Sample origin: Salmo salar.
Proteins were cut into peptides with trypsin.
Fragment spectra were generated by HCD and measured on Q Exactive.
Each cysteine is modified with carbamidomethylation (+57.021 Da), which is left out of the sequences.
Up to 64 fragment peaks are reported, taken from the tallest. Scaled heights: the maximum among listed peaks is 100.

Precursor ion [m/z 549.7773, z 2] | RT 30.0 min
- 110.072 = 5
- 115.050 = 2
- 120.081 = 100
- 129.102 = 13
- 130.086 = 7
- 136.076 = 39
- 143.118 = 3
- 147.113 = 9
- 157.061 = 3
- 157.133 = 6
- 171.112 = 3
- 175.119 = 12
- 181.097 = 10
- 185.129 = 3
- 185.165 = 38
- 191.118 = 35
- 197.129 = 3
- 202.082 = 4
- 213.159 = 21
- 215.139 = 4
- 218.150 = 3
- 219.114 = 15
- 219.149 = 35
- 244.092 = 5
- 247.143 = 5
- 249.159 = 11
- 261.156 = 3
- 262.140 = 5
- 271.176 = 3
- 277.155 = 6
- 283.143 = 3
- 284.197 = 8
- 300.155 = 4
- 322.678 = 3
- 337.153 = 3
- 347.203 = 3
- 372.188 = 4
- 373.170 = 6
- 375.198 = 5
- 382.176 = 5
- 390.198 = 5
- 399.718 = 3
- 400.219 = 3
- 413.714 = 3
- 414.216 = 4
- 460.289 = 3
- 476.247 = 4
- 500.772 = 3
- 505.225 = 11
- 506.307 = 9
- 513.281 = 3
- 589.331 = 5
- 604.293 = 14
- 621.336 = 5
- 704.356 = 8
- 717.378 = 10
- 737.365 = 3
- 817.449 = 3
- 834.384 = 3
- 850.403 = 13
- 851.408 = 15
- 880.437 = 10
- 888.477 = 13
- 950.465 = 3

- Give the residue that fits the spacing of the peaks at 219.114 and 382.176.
  The match is tyrosine (Y): gap 163.062, residue mass 163.063.

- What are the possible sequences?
  AFYLVDQDK (98%)

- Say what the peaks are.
  120.081 Imm-F
129.102 y1-H2O
130.086 y1-NH3
136.076 Imm-Y
147.113 y1
185.165 int. LV-CO
191.118 a2
213.159 int. LV
219.114 b2
244.092 int. DQ
249.159 int. YL-CO
262.140 y2
277.155 int. YL
372.188 y3-H2O
373.170 y3-NH3
382.176 b3
390.198 y3
505.225 y4
604.293 y5
717.378 y6
880.437 y7

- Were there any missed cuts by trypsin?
  No, none.